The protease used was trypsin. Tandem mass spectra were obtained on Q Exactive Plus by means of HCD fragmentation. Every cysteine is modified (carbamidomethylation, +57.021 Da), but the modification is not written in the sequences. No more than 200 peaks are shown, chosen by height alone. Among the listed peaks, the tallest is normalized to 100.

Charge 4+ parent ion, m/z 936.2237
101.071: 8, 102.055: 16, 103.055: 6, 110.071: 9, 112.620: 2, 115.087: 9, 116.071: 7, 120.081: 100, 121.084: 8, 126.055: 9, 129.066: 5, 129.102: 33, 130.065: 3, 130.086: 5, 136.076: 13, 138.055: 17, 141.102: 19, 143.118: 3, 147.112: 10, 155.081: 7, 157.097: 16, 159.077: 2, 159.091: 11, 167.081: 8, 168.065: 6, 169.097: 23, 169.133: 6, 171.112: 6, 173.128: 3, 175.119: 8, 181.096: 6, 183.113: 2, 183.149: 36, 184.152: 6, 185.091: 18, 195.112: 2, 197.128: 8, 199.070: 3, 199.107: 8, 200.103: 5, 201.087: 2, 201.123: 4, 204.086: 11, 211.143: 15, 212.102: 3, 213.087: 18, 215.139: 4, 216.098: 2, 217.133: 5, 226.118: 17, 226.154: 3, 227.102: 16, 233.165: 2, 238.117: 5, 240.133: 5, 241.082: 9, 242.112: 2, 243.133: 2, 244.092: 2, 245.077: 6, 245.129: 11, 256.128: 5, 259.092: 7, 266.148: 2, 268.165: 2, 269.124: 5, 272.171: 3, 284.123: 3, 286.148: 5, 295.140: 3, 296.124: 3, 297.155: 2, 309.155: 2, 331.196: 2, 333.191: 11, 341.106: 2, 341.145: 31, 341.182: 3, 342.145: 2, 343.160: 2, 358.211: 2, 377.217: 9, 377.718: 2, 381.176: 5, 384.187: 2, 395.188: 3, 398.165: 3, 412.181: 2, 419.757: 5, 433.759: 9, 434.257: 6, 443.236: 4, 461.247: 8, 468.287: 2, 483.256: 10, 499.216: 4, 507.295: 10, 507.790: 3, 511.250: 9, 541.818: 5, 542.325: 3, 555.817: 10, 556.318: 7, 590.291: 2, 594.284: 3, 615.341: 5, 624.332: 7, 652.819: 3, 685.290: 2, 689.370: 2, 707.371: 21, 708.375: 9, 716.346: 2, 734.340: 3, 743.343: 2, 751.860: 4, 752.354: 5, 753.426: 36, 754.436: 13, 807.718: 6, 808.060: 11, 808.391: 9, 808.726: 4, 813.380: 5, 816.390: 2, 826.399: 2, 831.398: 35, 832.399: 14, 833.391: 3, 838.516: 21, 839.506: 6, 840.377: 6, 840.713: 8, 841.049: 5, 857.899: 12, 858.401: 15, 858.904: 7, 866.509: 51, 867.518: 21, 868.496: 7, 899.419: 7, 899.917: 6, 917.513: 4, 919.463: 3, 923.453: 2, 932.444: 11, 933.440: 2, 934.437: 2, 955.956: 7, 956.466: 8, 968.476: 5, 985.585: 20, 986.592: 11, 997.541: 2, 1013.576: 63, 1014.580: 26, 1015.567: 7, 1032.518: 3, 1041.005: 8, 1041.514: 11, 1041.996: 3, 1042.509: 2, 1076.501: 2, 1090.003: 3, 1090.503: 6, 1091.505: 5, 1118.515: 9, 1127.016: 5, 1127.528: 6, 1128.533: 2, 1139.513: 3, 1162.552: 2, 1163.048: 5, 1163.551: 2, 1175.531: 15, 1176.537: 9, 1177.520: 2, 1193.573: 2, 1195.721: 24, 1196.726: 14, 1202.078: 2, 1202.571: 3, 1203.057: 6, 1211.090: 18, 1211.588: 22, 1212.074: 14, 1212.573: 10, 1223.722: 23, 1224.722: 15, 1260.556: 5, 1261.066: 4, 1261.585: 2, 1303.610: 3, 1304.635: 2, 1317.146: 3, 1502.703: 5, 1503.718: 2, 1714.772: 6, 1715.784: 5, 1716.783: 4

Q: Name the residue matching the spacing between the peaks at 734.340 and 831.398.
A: The residue matching the gap of 97.058 is proline (P), residue mass 97.053.

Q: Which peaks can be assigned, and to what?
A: 147.112 is y1 +K | 333.191 is y2 +W | 461.247 is y3 +Q | 590.291 is y4 +E | 734.340 is y6 +GS | 831.398 is y7 +P | 932.444 is y8 +T | 1118.515 is y10 +GE | 1175.531 is y11 +G | 1303.610 is y12 +K | 716.346 is y13 2+ +Q | 1502.703 is y14 +A | 751.860 is y14 2+ | 1714.772 is y16 +PD | 857.899 is y16 2+ | 1090.003 is y20 2+ | 840.377 is y24 3+ | 286.148 is b2 +ER | 753.426 is b7 | 377.217 is b7 2+ | 866.509 is b8 +I | 433.759 is b8 2+ | 1013.576 is b9 +F | 507.295 is b9 2+ | 555.817 is b10 2+ +P | 1223.722 is b11 +L | 129.102 is y1-H2O | 130.086 is y1-NH3 | 443.236 is y3-H2O | 813.380 is y7-H2O | 743.343 is y14-NH3 2+ | 899.419 is y17-H3PO4 2+ | 955.956 is y18-H3PO4 2+ | 1041.005 is y20-H3PO4 2+ | 1162.552 is y23-H3PO4 2+ | 1203.057 is y23-NH3 2+ | 269.124 is b2-NH3 | 240.133 is b4-NH3 2+ | 1211.090 is b23-H2O 2+ | 102.055 is a1 | 838.516 is a8 | 985.585 is a9 | 1195.721 is a11 | 129.066 is internal AG | 141.102 is internal PA-CO | 143.118 is internal LG-CO | 155.081 is internal PG | 169.097 is internal PA | 171.112 is internal LG | 173.128 is internal IS-CO | 181.096 is internal TP-H2O | 183.113 is internal IS-H2O | 183.149 is internal PI-CO | 185.091 is internal PD-CO | 199.107 is internal TP | 200.103 is internal AQ | 201.123 is internal IS | 211.143 is internal PI | 213.087 is internal PD | 217.133 is internal FP-CO | 226.118 is internal PAG | 238.117 is internal TPG-H2O | 242.112 is internal PGS | 244.092 is internal AGD | 245.129 is internal FP | 256.128 is internal TPG | 284.123 is internal PDA | 341.145 is internal PAGD | 343.160 is internal GDGL | 358.211 is internal IFP | 398.165 is internal PAGDG | 412.181 is internal PDAQ | 499.216 is internal PGSEQ | 511.250 is internal PAGDGL | 685.290 is internal PGSEQW | 101.071 is immonium Q | 120.081 is immonium F | 159.091 is immonium W | 121.084 is immonium F 13C | 184.152 is internal PI-CO 13C | 342.145 is internal PAGD 13C | 377.718 is b7 2+ 13C | 434.257 is b8 2+ 13C | 556.318 is b10 2+ 13C | 832.399 is y7 13C | 840.713 is y24 3+ 13C | 841.049 is y24 3+ 13C2 | 858.401 is y16 2+ 13C | 858.904 is y16 2+ 13C2 | 867.518 is b8 13C | 899.917 is y17-H3PO4 2+ 13C | 933.440 is y8 13C | 934.437 is y8 13C2 | 956.466 is y18-H3PO4 2+ 13C | 986.592 is a9 13C | 1014.580 is b9 13C | 1041.514 is y20-H3PO4 2+ 13C | 1090.503 is y20 2+ 13C | 1163.048 is y23-H3PO4 2+ 13C | 1163.551 is y23-H3PO4 2+ 13C2 | 1176.537 is y11 13C | 1196.726 is a11 13C | 1211.588 is b23-H2O 2+ 13C | 1224.722 is b11 13C | 1503.718 is y14 13C | 1715.784 is y16 13C | 1716.783 is y16 13C2

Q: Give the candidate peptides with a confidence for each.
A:
#1 ERPISLGIFPLPAGDGLLT[Phospho]PDAQKGGETPGSEQWK, 0.98

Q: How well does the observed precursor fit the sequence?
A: Computed m/z 936.2186, giving +5.5 ppm error.